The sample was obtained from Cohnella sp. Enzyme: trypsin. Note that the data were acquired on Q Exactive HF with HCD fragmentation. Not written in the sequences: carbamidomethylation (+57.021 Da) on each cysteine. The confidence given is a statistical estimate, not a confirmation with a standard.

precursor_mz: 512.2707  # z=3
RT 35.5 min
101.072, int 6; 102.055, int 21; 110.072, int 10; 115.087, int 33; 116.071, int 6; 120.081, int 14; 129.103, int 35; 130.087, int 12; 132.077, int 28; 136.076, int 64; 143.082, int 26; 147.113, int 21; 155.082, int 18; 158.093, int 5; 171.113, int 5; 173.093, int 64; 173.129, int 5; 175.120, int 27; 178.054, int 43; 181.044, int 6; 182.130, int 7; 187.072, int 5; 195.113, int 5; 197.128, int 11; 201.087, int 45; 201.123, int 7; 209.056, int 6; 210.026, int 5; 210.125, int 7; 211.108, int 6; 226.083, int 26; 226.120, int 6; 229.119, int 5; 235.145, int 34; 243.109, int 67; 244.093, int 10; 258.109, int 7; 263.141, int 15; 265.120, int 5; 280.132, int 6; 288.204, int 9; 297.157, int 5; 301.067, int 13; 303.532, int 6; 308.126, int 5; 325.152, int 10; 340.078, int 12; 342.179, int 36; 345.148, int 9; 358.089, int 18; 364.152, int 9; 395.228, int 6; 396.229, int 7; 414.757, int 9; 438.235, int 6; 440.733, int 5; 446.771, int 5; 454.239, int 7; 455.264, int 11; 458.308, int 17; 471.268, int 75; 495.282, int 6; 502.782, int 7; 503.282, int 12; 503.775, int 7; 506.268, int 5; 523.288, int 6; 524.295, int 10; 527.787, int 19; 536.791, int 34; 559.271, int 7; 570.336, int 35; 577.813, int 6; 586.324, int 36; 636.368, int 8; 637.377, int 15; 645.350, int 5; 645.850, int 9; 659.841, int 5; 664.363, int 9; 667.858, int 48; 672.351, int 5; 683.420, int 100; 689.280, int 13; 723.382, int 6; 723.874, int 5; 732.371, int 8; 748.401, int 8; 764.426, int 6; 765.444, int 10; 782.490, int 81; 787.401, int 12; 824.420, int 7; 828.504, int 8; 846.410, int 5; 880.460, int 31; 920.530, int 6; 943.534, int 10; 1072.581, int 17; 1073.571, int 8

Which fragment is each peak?
175.120: y1; 288.204: y2; 458.308: y4; 828.504: y7; 414.757: y7²⁺; 943.534: y8; 1072.581: y9; 536.791: y9²⁺; 586.324: y10²⁺; 667.858: y11²⁺; 732.371: y12²⁺; 201.087: b2; 364.152: b3; 158.093: y1-NH3; 527.787: y9-H2O²⁺; 577.813: y10-NH3²⁺; 723.382: y12-H2O²⁺; 723.874: y12-NH3²⁺; 689.280: b6-H2O; 173.093: a2; 506.268: precursor-H2O³⁺; 101.072: immonium Q; 102.055: immonium E; 136.076: immonium Y

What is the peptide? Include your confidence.
AEYVEDNKQGLIR
Reliability: high, 99%

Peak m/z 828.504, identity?
m/z 828.504 is assigned as y7, that is, the last 7 residues (NKQGLIR), charge 1+.

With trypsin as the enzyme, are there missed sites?
Yes, 1: after K8.

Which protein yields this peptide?
Small ribosomal subunit protein uS8 (rpsH, A0A3D9HUC9, Cohnella phaseoli), residues 49 to 61 (not unique: other genes encoding it, 1).